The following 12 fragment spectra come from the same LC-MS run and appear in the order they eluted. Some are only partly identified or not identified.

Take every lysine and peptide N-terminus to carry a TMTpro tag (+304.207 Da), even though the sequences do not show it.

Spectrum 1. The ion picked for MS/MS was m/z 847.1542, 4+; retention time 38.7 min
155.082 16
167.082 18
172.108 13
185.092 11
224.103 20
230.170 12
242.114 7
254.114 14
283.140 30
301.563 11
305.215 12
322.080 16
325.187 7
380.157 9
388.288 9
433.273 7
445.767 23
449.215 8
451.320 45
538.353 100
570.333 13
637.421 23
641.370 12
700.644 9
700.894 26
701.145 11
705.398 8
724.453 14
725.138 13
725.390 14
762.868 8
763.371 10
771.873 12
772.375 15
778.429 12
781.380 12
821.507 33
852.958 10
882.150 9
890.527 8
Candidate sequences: {"GAHAHSGPTSAGSSSVPS[Phospho]PGQPGS[Phospho]PSVSK at M+2": "outside chance", "GAHAHS[Phospho]GPTSAGSSSVPSPGQPGS[Phospho]PSVSK at M+2": "outside chance", "GAHAHSGPTSAGSSS[Phospho]VPSPGQPGS[Phospho]PSVSK at M+2": "outside chance", "GAHAHSGPTSAGSS[Phospho]SVPSPGQPGS[Phospho]PSVSK at M+2": "outside chance"}
Measured neutral mass: 3384.588 Da (M+2 peak)
Annotated peaks, assuming the first: [(155.082, "int GP"), (167.082, "int PS-H2O"), (185.092, "int PS"), (224.103, "int SGP-H2O"), (242.114, "int SGP"), (283.140, "int PGQ"), (305.215, "tag ion"), (322.080, "int S[Phospho]PG"), (433.273, "b(2)"), (445.767, "y(6)-H3PO4^2"), (451.320, "y(1)"), (538.353, "y(2)"), (570.333, "b(3)"), (637.421, "y(3)"), (641.370, "b(4)"), (724.453, "y(4)"), (778.429, "b(5)"), (821.507, "y(5)"), (890.527, "y(6)-H3PO4")]

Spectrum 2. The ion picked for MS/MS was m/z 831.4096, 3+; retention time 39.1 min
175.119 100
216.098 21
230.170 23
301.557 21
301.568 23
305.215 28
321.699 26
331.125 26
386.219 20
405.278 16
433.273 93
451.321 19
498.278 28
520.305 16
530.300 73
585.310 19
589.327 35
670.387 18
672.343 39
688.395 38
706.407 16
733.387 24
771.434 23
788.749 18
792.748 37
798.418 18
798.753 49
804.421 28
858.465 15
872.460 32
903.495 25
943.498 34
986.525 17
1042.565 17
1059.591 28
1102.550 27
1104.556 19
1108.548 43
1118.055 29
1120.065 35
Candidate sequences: {"RQSSVTS[Phospho]QSQDVASLSSPSR at M+1": "outside chance", "RQSSVT[Phospho]SQSQDVASLSSPSR at M+1": "outside chance", "RQSSVTSQS[Phospho]QDVASLSSPSR at M+1": "outside chance", "RQSS[Phospho]VTSQSQDVASLSSPSR at M+1": "outside chance"}
Measured neutral mass: 2491.207 Da (M+1 peak)
Annotated peaks, assuming the first: [(175.119, "y(1)"), (305.215, "tag ion"), (672.343, "y(13)-H2O^2"), (733.387, "y(7)"), (798.418, "precursor-H3PO4^3"), (798.753, "precursor-H3PO4^3 M+1"), (804.421, "y(8)"), (903.495, "y(9)")]

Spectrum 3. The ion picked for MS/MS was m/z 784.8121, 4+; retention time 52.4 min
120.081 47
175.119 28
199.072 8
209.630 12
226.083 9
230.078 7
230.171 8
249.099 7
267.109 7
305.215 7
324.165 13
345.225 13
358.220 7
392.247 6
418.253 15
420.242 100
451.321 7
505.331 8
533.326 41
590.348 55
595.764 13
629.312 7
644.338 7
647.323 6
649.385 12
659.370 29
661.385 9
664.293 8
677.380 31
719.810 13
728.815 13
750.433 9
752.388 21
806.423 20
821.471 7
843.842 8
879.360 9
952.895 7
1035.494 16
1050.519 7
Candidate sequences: {"DIGSENDFADDEHS[Phospho]T[Phospho]FEDNDSRR at M+1": "probable"}
Formula: C115[13C]7H182N34[15N]2O57P2; Taxon: Mus musculus; Measured neutral mass: 3135.219 Da (M+1 peak); Order not fixed by the main ion series: N6-D7, F8-D18, N19-D20, S21-R22
Annotated peaks: [(120.081, "imm F"), (175.119, "y(1)"), (209.630, "y(3)^2"), (230.078, "int ND"), (249.099, "int EH-H2O"), (267.109, "int EH"), (305.215, "tag ion"), (324.165, "y(5)^2"), (392.247, "a(1)"), (418.253, "y(3)"), (420.242, "b(1)"), (505.331, "a(2)"), (533.326, "b(2)"), (590.348, "b(3)"), (629.312, "y(5)-H2O"), (647.323, "y(5)"), (649.385, "a(4)"), (659.370, "b(4)-H2O"), (677.380, "b(4)"), (806.423, "b(5)"), (1035.494, "b(7)")]

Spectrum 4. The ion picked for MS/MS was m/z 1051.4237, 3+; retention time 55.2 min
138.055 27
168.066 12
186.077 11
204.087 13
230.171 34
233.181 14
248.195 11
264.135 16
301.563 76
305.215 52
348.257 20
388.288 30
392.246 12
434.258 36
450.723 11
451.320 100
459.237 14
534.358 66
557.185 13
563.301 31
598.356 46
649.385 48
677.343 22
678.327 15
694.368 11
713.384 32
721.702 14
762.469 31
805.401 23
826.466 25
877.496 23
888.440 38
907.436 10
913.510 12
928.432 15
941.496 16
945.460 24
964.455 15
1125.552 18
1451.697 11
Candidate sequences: {"EENQT[Phospho]GPTT[Phospho]T[Phospho]PS[Phospho]DTQDLDM[Oxidation]K": "outside chance", "EENQT[Phospho]GPT[Phospho]TT[Phospho]PS[Phospho]DTQDLDM[Oxidation]K": "outside chance", "EENQT[Phospho]GPT[Phospho]TT[Phospho]PSDT[Phospho]QDLDM[Oxidation]K": "outside chance", "EENQT[Phospho]GPTT[Phospho]T[Phospho]PSDT[Phospho]QDLDM[Oxidation]K": "outside chance"}
Measured neutral mass: 3151.249 Da
Annotated peaks, assuming the first: [(305.215, "tag ion"), (434.258, "b(1)"), (451.320, "y(1)"), (534.358, "y(2)-CH4SO"), (563.301, "b(2)"), (598.356, "y(2)"), (649.385, "y(3)-CH4SO"), (677.343, "b(3)"), (713.384, "y(3)"), (762.469, "y(4)-CH4SO"), (805.401, "b(4)"), (826.466, "y(4)"), (877.496, "y(5)-CH4SO"), (888.440, "b(5)-H3PO4"), (941.496, "y(5)"), (945.460, "b(6)-H3PO4"), (1451.697, "y(10)-H3PO4")]

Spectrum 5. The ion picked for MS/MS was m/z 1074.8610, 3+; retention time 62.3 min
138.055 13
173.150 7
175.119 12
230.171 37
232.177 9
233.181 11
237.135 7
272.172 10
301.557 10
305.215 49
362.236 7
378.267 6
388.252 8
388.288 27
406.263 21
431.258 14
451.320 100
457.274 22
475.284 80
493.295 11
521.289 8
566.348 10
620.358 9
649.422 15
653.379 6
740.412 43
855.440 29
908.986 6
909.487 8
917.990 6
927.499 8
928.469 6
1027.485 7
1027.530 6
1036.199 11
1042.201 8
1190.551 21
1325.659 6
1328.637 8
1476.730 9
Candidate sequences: {"TSPT[Phospho]SGEGTRPGGIIHVYGDDSSDK at M+1": "outside chance", "TSPTS[Phospho]GEGTRPGGIIHVYGDDSSDK at M+1": "outside chance", "TS[Phospho]PTSGEGTRPGGIIHVYGDDSSDK at M+1": "outside chance"}
Measured neutral mass: 3221.561 Da (M+1 peak)
Annotated peaks, assuming the first: [(237.135, "int HV"), (305.215, "tag ion"), (378.267, "a(1)"), (406.263, "b(1)"), (451.320, "y(1)"), (475.284, "b(2)-H2O"), (493.295, "b(2)"), (566.348, "y(2)"), (653.379, "y(3)"), (740.412, "y(4)"), (855.440, "y(5)"), (917.990, "b(16)-H3PO4^2"), (1027.485, "y(7)"), (1190.551, "y(8)")]

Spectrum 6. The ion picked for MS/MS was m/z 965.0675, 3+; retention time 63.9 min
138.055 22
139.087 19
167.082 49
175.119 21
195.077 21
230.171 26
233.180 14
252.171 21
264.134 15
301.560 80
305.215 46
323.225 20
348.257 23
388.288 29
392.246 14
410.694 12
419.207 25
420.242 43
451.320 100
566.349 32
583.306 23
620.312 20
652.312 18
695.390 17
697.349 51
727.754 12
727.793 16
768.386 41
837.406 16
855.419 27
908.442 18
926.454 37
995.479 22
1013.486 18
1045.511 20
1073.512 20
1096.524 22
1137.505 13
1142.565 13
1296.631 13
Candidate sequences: {"DYNASASTIS[Phospho]PPS[Phospho]S[Phospho]M[Oxidation]EEDK": "uncertain", "DYNASAST[Phospho]IS[Phospho]PPSS[Phospho]M[Oxidation]EEDK": "outside chance", "DYNASAST[Phospho]IS[Phospho]PPS[Phospho]SM[Oxidation]EEDK": "outside chance", "DYNASAST[Phospho]ISPPS[Phospho]S[Phospho]M[Oxidation]EEDK": "outside chance"}
Taxon: Mus musculus; Measured neutral mass: 2892.181 Da
Annotated peaks, assuming the first: [(305.215, "tag ion"), (392.246, "a(1)"), (420.242, "b(1)"), (451.320, "y(1)"), (566.349, "y(2)"), (583.306, "b(2)"), (695.390, "y(3)"), (697.349, "b(3)"), (768.386, "b(4)"), (837.406, "b(5)-H2O"), (855.419, "b(5)"), (908.442, "b(6)-H2O"), (926.454, "b(6)"), (995.479, "b(7)-H2O"), (1013.486, "b(7)"), (1096.524, "b(8)-H2O"), (1296.631, "b(10)-H3PO4")]

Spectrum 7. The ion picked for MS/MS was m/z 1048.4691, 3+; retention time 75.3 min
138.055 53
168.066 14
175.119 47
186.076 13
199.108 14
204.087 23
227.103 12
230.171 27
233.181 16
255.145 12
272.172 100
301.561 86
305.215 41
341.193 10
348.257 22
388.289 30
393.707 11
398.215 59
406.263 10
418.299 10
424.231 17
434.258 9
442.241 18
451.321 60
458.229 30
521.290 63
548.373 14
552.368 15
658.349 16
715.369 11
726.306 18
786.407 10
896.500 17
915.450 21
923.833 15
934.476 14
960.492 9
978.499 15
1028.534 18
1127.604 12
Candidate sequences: {"TDHGAEIVY[Phospho]KS[Phospho]PVVS[Phospho]GDTS[Phospho]PR": "uncertain", "TDHGAEIVYKS[Phospho]PVVS[Phospho]GDT[Phospho]S[Phospho]PR": "uncertain"}
Taxon: Mus musculus; Measured neutral mass: 3142.385 Da
Annotated peaks, assuming the first: [(175.119, "y(1)"), (255.145, "y(2)-NH3"), (272.172, "y(2)"), (305.215, "tag ion"), (341.193, "y(3)-H3PO4"), (393.707, "b(5)^2"), (406.263, "b(1)"), (442.241, "y(4)-H3PO4"), (458.229, "b(6)^2"), (521.290, "b(2)"), (658.349, "b(3)"), (715.369, "b(4)"), (786.407, "b(5)"), (915.450, "b(6)"), (1028.534, "b(7)"), (1127.604, "b(8)")]

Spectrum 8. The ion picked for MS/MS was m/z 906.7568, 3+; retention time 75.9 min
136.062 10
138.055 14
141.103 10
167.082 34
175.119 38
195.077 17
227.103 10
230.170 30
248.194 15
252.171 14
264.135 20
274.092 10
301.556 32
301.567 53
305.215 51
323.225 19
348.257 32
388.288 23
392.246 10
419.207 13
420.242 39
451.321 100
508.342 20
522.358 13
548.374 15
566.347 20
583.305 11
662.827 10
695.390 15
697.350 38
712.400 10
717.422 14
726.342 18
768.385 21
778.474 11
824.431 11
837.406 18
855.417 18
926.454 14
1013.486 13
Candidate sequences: {"DYNASASTIS[Phospho]PPSSMEEDK at M+1": "favoured", "DYNASAST[Phospho]ISPPSSMEEDK at M+1": "outside chance", "DYNASASTISPPSS[Phospho]MEEDK at M+1": "outside chance", "DYNASASTISPPS[Phospho]SMEEDK at M+1": "outside chance"}
Taxon: Mus musculus; Measured neutral mass: 2717.249 Da (M+1 peak)
Annotated peaks, assuming the first: [(305.215, "tag ion"), (392.246, "a(1)"), (420.242, "b(1)"), (451.321, "y(1)"), (566.347, "y(2)"), (583.305, "b(2)"), (695.390, "y(3)"), (697.350, "b(3)"), (768.385, "b(4)"), (824.431, "y(4)"), (837.406, "b(5)-H2O"), (855.417, "b(5)"), (926.454, "b(6)"), (1013.486, "b(7)")]

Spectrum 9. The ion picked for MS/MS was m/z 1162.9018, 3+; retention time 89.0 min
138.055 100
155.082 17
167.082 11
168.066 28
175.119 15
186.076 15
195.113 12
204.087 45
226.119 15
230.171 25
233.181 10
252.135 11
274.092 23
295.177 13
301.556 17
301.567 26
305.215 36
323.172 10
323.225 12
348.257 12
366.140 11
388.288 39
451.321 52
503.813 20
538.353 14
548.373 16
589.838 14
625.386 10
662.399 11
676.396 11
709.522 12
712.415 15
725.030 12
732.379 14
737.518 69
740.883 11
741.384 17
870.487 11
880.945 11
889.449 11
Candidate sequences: {"KPGDGDSFY[Phospho]SDFPPGGSTNSASSSK at M+2": "outside chance", "KPGDGDSFYSDFPPGGS[Phospho]TNSASSSK at M+2": "outside chance", "KPGDGDSFYS[Phospho]DFPPGGSTNSASSSK at M+2": "outside chance", "KPGDGDS[Phospho]FYSDFPPGGSTNSASSSK at M+2": "outside chance"}
Measured neutral mass: 3485.684 Da (M+2 peak)
Annotated peaks, assuming the first: [(252.135, "int PPG"), (305.215, "tag ion"), (451.321, "y(1)"), (503.813, "b(4)^2"), (538.353, "y(2)"), (589.838, "b(6)^2"), (625.386, "y(3)"), (709.522, "a(1)"), (712.415, "y(4)"), (737.518, "b(1)"), (740.883, "y(13)^2"), (741.384, "y(13)^2 M+1"), (870.487, "y(6)")]

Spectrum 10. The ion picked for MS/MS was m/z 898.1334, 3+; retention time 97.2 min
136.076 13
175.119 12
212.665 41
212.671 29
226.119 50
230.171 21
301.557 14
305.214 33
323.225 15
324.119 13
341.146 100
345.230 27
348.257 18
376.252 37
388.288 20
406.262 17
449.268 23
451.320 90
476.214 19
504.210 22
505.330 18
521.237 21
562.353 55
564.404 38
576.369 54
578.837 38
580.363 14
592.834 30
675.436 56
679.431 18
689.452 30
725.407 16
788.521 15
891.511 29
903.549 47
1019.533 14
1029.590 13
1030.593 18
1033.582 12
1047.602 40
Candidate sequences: {"GSIILDSGHLSTASS[Phospho]SDDLK at M+1": "outside chance", "GSIILDSGHLSTASSS[Phospho]DDLK at M+1": "outside chance", "GSIILDSGHLSTAS[Phospho]SSDDLK at M+1": "outside chance", "GSIILDSGHLST[Phospho]ASSSDDLK at M+1": "outside chance"}
Taxon: Mus musculus; Measured neutral mass: 2691.378 Da (M+1 peak)
Annotated peaks, assuming the first: [(305.214, "tag ion"), (449.268, "b(2)"), (451.320, "y(1)"), (562.353, "b(3)"), (564.404, "y(2)"), (592.834, "b(9)^2"), (675.436, "b(4)"), (679.431, "y(3)"), (788.521, "b(5)"), (903.549, "b(6)"), (1029.590, "b(8)-H2O"), (1030.593, "b(8)-H2O M+1"), (1047.602, "b(8)")]

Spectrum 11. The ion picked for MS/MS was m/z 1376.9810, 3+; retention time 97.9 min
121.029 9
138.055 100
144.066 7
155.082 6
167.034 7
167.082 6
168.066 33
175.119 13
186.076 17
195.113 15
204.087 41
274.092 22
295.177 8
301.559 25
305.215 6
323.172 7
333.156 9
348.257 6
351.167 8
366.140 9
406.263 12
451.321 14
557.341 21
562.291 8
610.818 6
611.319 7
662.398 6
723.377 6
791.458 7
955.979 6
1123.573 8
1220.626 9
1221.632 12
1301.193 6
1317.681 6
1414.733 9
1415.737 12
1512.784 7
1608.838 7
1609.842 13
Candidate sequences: {"TLGSQS[Phospho]FNTSDSTM[Oxidation]LTPPSS[Phospho]PPPPPPPNEEPATLR at M+1": "outside chance", "TLGSQS[Phospho]FNTSDSTM[Oxidation]LT[Phospho]PPSSPPPPPPPNEEPATLR at M+1": "outside chance", "TLGSQSFNTSDSTM[Oxidation]LT[Phospho]PPSS[Phospho]PPPPPPPNEEPATLR at M+1": "outside chance"}
Measured neutral mass: 4127.921 Da (M+1 peak)
Annotated peaks, assuming the first: [(175.119, "y(1)"), (305.215, "tag ion"), (406.263, "b(1)"), (557.341, "y(5)"), (562.291, "y(10)^2"), (610.818, "y(11)^2"), (611.319, "y(11)^2 M+1"), (791.458, "b(5)"), (1123.573, "y(10)"), (1220.626, "y(11)"), (1221.632, "y(11) M+1"), (1317.681, "y(12)"), (1414.733, "y(13)"), (1415.737, "y(13) M+1"), (1608.838, "y(15)"), (1609.842, "y(15) M+1")]

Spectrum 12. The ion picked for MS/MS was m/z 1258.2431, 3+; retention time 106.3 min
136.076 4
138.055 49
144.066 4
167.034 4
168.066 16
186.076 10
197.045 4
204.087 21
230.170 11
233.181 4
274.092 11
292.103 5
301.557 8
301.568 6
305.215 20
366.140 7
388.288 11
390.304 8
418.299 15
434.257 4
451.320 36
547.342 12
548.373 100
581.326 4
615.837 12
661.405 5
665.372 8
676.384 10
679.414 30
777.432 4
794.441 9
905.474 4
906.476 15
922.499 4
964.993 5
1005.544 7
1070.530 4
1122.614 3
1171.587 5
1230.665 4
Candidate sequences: {"LEETEVRS[Phospho]VASNQSEM[Oxidation]EYS[Phospho]SLQDMPK at M+1": "outside chance", "LEETEVRS[Phospho]VASNQS[Phospho]EM[Oxidation]EYSSLQDMPK at M+1": "outside chance", "LEETEVRS[Phospho]VAS[Phospho]NQSEM[Oxidation]EYSSLQDMPK at M+1": "outside chance", "LEETEVRS[Phospho]VASNQSEM[Oxidation]EY[Phospho]SSLQDMPK at M+1": "outside chance"}
Taxon: Mus musculus; Measured neutral mass: 3771.707 Da (M+1 peak)
Annotated peaks, assuming the first: [(136.076, "imm Y"), (305.215, "tag ion"), (390.304, "a(1)"), (418.299, "b(1)"), (451.320, "y(1)"), (547.342, "b(2)"), (548.373, "y(2)"), (581.326, "b(7)^2"), (615.837, "b(8)-H3PO4^2"), (661.405, "y(3)-H2O"), (665.372, "b(9)-H3PO4^2"), (676.384, "b(3)"), (679.414, "y(3)"), (777.432, "b(4)"), (794.441, "y(4)"), (905.474, "y(5)-NH3"), (906.476, "b(5)"), (922.499, "y(5)"), (1005.544, "b(6)"), (1122.614, "y(7)"), (1230.665, "b(8)-H3PO4")]

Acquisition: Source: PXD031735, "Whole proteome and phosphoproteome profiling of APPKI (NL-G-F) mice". Derived from Mus musculus. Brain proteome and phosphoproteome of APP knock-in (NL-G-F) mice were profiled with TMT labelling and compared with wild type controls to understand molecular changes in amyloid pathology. Conditions of this sample: material: brain. Peptides were produced with trypsin as the protease. Peptides were fragmented with HCD and the spectra were recorded on Q Exactive HF.